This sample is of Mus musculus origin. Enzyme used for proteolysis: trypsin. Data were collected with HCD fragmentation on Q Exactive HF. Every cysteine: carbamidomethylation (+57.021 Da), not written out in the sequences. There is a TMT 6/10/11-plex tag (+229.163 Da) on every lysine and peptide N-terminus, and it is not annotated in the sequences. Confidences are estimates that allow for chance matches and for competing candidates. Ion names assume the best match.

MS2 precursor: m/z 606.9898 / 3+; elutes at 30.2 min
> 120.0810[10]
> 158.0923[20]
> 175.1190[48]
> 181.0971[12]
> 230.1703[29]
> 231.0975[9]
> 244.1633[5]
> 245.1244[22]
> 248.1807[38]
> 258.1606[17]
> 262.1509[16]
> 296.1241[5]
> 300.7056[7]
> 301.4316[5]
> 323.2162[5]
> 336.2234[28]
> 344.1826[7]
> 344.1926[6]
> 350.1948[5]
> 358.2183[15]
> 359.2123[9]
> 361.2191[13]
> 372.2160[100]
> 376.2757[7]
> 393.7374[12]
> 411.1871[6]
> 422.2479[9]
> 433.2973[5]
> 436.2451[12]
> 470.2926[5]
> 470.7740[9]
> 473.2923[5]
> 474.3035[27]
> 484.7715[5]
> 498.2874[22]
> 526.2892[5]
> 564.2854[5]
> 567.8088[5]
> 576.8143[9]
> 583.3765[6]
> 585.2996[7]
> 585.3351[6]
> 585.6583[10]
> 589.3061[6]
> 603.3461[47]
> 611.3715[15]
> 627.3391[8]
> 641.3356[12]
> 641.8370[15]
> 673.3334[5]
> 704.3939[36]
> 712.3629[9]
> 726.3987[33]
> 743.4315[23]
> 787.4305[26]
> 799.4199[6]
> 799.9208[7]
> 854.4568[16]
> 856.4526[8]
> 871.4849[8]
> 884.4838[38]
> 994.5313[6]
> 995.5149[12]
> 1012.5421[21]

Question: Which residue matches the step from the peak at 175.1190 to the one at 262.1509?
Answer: Subtraction gives 87.0319, which matches the residue mass of serine (S) (87.0320).

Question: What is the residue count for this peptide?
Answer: Number of residues: 13.

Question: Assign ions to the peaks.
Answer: 158.0923 [y1-NH3], 175.1190 [y1], 230.1703 [cleaved tag], 231.0975 [int. TE], 245.1244 [y2-NH3], 258.1606 [b2²⁺], 262.1509 [y2], 344.1826 [int. TEI], 344.1926 [y3-NH3], 359.2123 [b1], 361.2191 [y3], 372.2160 [b4²⁺], 436.2451 [b5²⁺], 474.3035 [y4], 484.7715 [b6²⁺], 498.2874 [b2-NH3], 585.3351 [y5-H2O], 585.6583 [precursor-CH4SO³⁺], 603.3461 [y5], 611.3715 [b3-NH3], 673.3334 [b9²⁺], 704.3939 [y6], 726.3987 [b4-NH3], 743.4315 [b4], 787.4305 [y7-CH4SO], 854.4568 [b5-NH3], 871.4849 [b5], 884.4838 [y8-CH4SO], 1012.5421 [y9-CH4SO]

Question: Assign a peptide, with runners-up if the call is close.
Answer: ERLDQPM(+15.99)TEIVSR - 99%

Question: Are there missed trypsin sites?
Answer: Cleavage did not occur after R2; the total is 1.